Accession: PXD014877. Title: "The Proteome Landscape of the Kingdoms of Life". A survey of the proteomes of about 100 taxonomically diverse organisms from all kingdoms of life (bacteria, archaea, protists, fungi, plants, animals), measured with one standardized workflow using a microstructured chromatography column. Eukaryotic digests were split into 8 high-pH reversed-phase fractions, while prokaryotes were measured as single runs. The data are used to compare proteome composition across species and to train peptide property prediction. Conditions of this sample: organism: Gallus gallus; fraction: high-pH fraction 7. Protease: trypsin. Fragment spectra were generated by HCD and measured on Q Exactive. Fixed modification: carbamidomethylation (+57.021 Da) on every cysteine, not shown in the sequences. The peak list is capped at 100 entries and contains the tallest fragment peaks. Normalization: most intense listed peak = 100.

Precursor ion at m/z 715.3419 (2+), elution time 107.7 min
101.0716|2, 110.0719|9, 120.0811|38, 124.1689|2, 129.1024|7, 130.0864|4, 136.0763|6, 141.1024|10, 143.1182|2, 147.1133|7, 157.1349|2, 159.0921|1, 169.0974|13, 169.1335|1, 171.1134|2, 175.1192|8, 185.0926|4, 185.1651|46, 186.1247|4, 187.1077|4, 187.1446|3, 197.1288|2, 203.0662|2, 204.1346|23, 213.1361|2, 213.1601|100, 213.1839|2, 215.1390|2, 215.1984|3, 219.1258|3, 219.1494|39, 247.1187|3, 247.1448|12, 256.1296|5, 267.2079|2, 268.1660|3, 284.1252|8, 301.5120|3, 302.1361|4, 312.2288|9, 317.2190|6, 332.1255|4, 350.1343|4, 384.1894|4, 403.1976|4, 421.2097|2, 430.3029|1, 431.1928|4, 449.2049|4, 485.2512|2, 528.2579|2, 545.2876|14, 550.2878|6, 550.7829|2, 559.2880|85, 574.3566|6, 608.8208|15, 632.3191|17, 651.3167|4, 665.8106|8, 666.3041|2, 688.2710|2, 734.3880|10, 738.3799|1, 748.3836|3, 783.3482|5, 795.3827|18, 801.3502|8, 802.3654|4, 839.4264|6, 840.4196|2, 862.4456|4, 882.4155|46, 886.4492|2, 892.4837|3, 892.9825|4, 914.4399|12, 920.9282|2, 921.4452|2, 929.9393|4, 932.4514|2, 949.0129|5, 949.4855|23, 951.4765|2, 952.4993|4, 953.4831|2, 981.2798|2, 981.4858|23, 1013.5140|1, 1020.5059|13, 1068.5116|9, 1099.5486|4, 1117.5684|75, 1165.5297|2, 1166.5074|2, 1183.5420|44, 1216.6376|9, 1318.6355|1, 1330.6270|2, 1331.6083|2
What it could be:
- VFN(deam)SVSYSPLCR: 99%
Chemical formula: C63H96N16O20S | Mass error: -1.1 ppm | Share of listed intensity explained: 33% | From protein: Ribosome biogenesis protein WDR12 (WDR12, A0A8V0ZWS6) | Residues: 299-310 | Species: Gallus gallus | Precursor neutral mass: 1428.669 Da | Residues the ladder does not order: P9-C11
What each peak is: 120.08 [immonium F], 136.08 [immonium Y], 175.12 [y1], 219.15 [a2], 247.14 [b2], 284.13 [N(deam)SV-H2O internal], 302.14 [N(deam)SV internal], 332.13 [FN(deam)S-H2O internal], 350.13 [FN(deam)S internal], 421.21 [a4], 431.19 [b4-H2O], 449.20 [b4], 528.26 [y4-NH3], 545.29 [y4], 632.32 [y5], 665.81 [y11++], 795.38 [y6], 882.42 [y7], 981.49 [y8], 1068.51 [y9], 1165.53 [y10-H2O], 1166.51 [y10-NH3], 1183.54 [y10]